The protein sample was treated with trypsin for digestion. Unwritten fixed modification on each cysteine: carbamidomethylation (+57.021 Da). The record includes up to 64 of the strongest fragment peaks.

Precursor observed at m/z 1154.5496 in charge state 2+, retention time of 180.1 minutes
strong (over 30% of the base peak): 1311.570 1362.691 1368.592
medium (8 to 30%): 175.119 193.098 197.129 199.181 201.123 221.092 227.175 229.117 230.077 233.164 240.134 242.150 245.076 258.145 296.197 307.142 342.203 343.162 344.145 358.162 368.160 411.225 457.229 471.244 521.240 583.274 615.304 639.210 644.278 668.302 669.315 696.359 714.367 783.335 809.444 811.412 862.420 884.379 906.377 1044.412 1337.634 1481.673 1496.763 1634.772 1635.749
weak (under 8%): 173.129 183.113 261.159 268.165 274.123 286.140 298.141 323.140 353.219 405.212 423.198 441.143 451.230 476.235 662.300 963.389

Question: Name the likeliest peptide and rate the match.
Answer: ILDEVGSLIGPGICTDFDVCK (prob. 90%)

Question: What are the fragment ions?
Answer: 199.181 a2, 227.175 b2, 240.134 internal GSL-H2O, 258.145 internal GSL, 268.165 internal IGP, 286.140 internal EVG, 307.142 y2, 342.203 b3, 344.145 internal DEV, 358.162 internal LDE, 457.229 internal LDEV, 471.244 b4, 521.240 y4, 668.302 y5, 696.359 b7-H2O, 714.367 b7, 783.335 y6, 809.444 b8-H2O, 884.379 y7, 1044.412 y8, 1311.570 y11, 1368.592 y12, 1481.673 y13

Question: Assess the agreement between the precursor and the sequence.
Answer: From the calculated m/z, 1154.5636, an error of -12.1 ppm follows.

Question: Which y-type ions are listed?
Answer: y2, y4, y5, y6, y7, y8, y11, y12 and y13.